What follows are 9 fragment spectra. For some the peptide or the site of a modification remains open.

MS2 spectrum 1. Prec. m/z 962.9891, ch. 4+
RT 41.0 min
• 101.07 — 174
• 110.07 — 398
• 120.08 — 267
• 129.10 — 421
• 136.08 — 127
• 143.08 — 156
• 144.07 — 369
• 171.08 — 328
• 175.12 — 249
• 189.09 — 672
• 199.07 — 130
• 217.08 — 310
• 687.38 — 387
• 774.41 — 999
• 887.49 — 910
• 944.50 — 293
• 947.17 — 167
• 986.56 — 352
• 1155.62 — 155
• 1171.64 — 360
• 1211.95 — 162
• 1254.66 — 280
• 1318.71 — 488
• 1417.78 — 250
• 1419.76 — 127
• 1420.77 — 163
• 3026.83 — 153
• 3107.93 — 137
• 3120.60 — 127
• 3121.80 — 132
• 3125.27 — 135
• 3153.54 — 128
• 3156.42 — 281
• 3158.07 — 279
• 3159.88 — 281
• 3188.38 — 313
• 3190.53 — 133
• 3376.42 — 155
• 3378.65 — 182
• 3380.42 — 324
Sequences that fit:
* DTN[Deamidated]GSQFFITTKPTPHLDGHHVVFGQVISGQEVVR (prob. 0.75)
* DTNGSQ[Deamidated]FFITTKPTPHLDGHHVVFGQVISGQEVVR (prob. 0.15)
* other (prob. 0.10)
Protein's organism: Homo sapiens
Peaks accounted for (top candidate): 175.12 [y1], 687.38 [y6], 774.41 [y7], 887.49 [y8], 986.56 [y9], 1171.64 [y11], 1318.71 [y12], 1417.78 [y13], 1155.62 [y21++], 1254.66 [y23++], 1419.76 [y26++], 217.08 [b2], 199.07 [b2-H2O], 189.09 [a2], 101.07 [immonium Q], 110.07 [immonium H], 120.08 [immonium F]

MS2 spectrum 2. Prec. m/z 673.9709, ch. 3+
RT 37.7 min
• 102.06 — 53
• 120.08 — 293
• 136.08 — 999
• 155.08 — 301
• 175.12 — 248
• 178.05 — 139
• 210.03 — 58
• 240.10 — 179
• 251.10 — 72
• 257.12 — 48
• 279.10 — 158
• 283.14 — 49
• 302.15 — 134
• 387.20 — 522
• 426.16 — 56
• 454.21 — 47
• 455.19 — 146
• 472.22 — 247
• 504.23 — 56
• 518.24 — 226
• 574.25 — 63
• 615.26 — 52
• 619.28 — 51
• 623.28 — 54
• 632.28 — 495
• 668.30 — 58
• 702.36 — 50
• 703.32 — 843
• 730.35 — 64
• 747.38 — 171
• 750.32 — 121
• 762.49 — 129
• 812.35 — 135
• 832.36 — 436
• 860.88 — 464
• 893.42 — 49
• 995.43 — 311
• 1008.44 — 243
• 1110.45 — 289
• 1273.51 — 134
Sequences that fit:
* [Carbamyl]-WNKKFYDYEANMPDR (prob. 0.98)
Precursor error: -1.8 ppm
Bond coverage: 9 of 14
Protein's organism: Homo sapiens
Peaks accounted for: 175.12 [y1], 387.20 [y3], 518.24 [y4], 632.28 [y5], 703.32 [y6], 832.36 [y7], 995.43 [y8], 1110.45 [y9], 1273.51 [y10], 615.26 [y5-NH3], 251.10 [int(YD-CO)], 279.10 [int(YD)], 426.16 [int(FYD)], 102.06 [immonium E], 120.08 [immonium F], 136.08 [immonium Y]

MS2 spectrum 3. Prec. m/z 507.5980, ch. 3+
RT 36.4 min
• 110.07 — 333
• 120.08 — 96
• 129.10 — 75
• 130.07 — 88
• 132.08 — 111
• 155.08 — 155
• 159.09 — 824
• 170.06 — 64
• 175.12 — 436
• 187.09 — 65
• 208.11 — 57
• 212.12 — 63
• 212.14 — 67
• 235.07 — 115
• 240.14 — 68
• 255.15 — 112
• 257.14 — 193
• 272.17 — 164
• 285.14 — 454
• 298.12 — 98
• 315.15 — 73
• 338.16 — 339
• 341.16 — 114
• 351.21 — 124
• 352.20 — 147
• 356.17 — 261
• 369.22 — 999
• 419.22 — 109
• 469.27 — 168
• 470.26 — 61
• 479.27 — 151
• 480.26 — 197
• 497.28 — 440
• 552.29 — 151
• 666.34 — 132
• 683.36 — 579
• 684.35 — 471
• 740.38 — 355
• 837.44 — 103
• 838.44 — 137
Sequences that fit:
* HFAITNPGWQPPR (prob. 0.99)
Precursor error: +2.5 ppm
Bond coverage: 9 of 12
Protein's organism: Homo sapiens
Peaks accounted for: 175.12 [y1], 272.17 [y2], 369.22 [y3], 497.28 [y4], 683.36 [y5], 740.38 [y6], 837.44 [y7], 419.22 [y7++], 285.14 [b2], 356.17 [b3], 684.35 [b6], 255.15 [y2-NH3], 351.21 [y3-H2O], 352.20 [y3-NH3], 479.27 [y4-H2O], 480.26 [y4-NH3], 338.16 [b3-H2O], 552.29 [b5-H2O], 666.34 [b6-H2O], 257.14 [a2], 155.08 [int(PG)], 315.15 [int(WQ)], 341.16 [int(PGW)], 110.07 [immonium H], 120.08 [immonium F], 159.09 [immonium W]

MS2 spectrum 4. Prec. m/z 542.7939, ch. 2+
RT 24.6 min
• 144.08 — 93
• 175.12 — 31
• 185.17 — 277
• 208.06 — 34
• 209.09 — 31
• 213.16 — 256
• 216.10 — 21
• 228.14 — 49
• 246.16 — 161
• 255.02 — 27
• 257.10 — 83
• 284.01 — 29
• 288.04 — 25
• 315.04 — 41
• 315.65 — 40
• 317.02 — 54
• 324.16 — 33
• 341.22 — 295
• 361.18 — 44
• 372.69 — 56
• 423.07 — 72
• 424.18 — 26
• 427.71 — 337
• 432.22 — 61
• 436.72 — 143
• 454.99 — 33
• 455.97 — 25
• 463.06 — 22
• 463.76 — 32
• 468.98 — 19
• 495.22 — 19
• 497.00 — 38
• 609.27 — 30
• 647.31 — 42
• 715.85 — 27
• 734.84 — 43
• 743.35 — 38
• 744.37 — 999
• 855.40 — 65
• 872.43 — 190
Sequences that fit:
* LVQPSQADAR (prob. 0.99)
Precursor error: +5.5 ppm
Bond coverage: 7 of 9
Protein's organism: Homo sapiens
Peaks accounted for: 175.12 [y1], 246.16 [y2], 361.18 [y3], 432.22 [y4], 647.31 [y6], 324.16 [y6++], 744.37 [y7], 372.69 [y7++], 872.43 [y8], 436.72 [y8++], 213.16 [b2], 341.22 [b3], 315.65 [y6-NH3++], 855.40 [y8-NH3], 427.71 [y8-H2O++], 185.17 [a2], 216.10 [int(SQ)], 228.14 [int(VQ)]

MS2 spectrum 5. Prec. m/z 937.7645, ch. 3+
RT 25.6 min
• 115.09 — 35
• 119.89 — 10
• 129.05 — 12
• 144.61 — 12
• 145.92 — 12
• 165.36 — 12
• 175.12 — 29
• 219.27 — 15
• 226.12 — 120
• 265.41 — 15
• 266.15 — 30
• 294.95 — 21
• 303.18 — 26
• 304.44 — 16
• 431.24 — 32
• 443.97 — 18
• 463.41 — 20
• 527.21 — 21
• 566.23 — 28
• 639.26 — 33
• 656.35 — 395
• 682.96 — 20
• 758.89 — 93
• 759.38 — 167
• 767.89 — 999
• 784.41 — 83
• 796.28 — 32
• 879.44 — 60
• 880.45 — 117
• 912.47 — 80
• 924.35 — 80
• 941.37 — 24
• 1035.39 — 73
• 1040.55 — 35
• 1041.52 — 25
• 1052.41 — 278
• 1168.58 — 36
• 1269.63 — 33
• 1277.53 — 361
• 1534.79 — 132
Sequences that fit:
* GDENGHGEQQPQPPATQQQQPQQQR (prob. 0.99)
Precursor error: +0.0 ppm
Bond coverage: 12 of 24
Protein's organism: Homo sapiens
Peaks accounted for: 175.12 [y1], 303.18 [y2], 431.24 [y3], 656.35 [y5], 784.41 [y6], 912.47 [y7], 1168.58 [y9], 1269.63 [y10], 1534.79 [y13], 767.89 [y13++], 880.45 [y15++], 796.28 [b8], 924.35 [b9], 1052.41 [b10], 1277.53 [b12], 639.26 [b12++], 758.89 [y13-H2O++], 759.38 [y13-NH3++], 1035.39 [b10-NH3], 566.23 [b11-H2O++], 226.12 [int(QP)], 266.15 [int(PPA)]

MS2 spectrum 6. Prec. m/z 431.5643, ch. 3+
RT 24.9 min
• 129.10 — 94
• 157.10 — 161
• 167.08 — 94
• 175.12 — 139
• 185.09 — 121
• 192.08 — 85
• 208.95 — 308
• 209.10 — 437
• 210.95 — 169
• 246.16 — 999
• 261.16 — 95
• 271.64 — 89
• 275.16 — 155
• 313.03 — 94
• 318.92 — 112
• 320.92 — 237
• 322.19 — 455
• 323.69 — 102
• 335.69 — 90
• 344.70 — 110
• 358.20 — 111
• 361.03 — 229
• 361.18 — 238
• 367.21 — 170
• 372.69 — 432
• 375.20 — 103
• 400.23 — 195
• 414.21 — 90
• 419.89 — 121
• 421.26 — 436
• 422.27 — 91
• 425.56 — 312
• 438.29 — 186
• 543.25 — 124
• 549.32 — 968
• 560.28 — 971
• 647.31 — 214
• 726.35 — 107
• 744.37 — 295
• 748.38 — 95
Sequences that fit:
* AHLVQPSQADAR (prob. 0.99)
Precursor error: +6.0 ppm
Bond coverage: 9 of 11
Protein's organism: Homo sapiens
Peaks accounted for: 175.12 [y1], 246.16 [y2], 361.18 [y3], 560.28 [y5], 647.31 [y6], 744.37 [y7], 372.69 [y7++], 209.10 [b2], 322.19 [b3], 421.26 [b4], 549.32 [b5], 275.16 [b5++], 323.69 [b6++], 367.21 [b7++], 414.21 [y4-H2O], 271.64 [y5-H2O++], 726.35 [y7-H2O], 358.20 [b7-H2O++], 425.56 [precursor-H2O+++], 157.10 [int(PS-CO)], 167.08 [int(PS-H2O)], 185.09 [int(PS)]

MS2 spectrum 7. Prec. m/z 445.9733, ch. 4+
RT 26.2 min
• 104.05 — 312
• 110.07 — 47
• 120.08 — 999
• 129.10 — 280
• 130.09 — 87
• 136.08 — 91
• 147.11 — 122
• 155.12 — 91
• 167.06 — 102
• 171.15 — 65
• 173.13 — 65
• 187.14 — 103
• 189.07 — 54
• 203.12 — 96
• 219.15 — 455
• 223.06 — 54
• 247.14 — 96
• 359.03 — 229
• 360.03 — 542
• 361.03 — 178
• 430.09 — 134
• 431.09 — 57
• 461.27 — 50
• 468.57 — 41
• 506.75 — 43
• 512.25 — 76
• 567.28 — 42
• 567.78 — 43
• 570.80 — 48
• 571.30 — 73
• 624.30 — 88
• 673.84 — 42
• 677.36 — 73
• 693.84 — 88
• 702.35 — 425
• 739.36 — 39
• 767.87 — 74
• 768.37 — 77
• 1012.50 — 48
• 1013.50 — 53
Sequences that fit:
* FVMGVNHEKYDNSLK (prob. 0.99)
Precursor error: +1.5 ppm
Bond coverage: 8 of 14
Protein's organism: Homo sapiens
Peaks accounted for: 147.11 [y1], 461.27 [y4], 739.36 [y6], 567.28 [y9++], 624.30 [y10++], 673.84 [y11++], 702.35 [y12++], 468.57 [y12+++], 767.87 [y13++], 512.25 [y13+++], 247.14 [b2], 129.10 [y1-H2O], 130.09 [y1-NH3], 693.84 [y12-NH3++], 219.15 [a2], 189.07 [int(MG)], 104.05 [immonium M], 110.07 [immonium H], 120.08 [immonium F], 136.08 [immonium Y], 567.78 [y9++ isotope], 768.37 [y13++ isotope]

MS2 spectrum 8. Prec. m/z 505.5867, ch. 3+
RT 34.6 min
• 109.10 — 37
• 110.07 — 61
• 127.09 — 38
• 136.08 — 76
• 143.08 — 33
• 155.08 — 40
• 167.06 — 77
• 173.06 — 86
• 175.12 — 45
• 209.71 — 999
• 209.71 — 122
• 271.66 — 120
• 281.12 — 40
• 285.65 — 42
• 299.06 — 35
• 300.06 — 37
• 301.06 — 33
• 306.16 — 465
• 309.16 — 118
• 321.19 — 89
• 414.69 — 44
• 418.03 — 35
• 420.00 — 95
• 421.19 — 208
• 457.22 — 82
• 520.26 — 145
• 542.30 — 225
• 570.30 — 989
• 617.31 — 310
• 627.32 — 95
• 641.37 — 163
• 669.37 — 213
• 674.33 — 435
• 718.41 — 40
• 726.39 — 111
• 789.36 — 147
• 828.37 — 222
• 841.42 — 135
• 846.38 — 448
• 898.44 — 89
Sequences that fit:
* GRGEGLVGDGPVDMR (prob. 0.99)
Precursor error: +5.0 ppm
Bond coverage: 10 of 14
Protein's organism: Homo sapiens
Peaks accounted for: 175.12 [y1], 306.16 [y2], 421.19 [y3], 520.26 [y4], 617.31 [y5], 309.16 [y5++], 674.33 [y6], 789.36 [y7], 846.38 [y8], 457.22 [b5], 570.30 [b6], 285.65 [b6++], 669.37 [b7], 726.39 [b8], 841.42 [b9], 898.44 [b10], 828.37 [y8-H2O], 414.69 [y8-H2O++], 542.30 [a6], 641.37 [a7], 127.09 [int(GP-CO)], 155.08 [int(GP)], 173.06 [int(GD)]

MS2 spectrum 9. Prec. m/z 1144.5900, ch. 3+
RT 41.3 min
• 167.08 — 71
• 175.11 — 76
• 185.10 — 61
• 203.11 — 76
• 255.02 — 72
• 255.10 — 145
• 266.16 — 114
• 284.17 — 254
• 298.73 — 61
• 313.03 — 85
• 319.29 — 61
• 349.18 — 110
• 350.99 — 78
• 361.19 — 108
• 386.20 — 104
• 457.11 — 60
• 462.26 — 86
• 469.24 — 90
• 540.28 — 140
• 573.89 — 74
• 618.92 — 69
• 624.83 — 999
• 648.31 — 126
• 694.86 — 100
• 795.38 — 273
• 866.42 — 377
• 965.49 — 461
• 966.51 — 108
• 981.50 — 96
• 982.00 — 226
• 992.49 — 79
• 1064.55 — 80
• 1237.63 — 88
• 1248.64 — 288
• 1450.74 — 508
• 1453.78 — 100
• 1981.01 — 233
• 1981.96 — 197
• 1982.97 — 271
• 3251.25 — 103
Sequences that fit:
* VAVMEGKQAKVLENAEGARTTPSVVAFTADGER (prob. 0.60)
* other (prob. 0.40)
Peaks accounted for: 361.19 [y3], 648.31 [y6], 795.38 [y7], 866.42 [y8], 965.49 [y9], 1064.55 [y10], 1248.64 [y12], 624.83 [y12++], 1450.74 [y14], 266.16 [int(PSV-H2O)], 284.17 [int(PSV)]

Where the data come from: Sample species: Homo sapiens. Fragmentation method: HCD.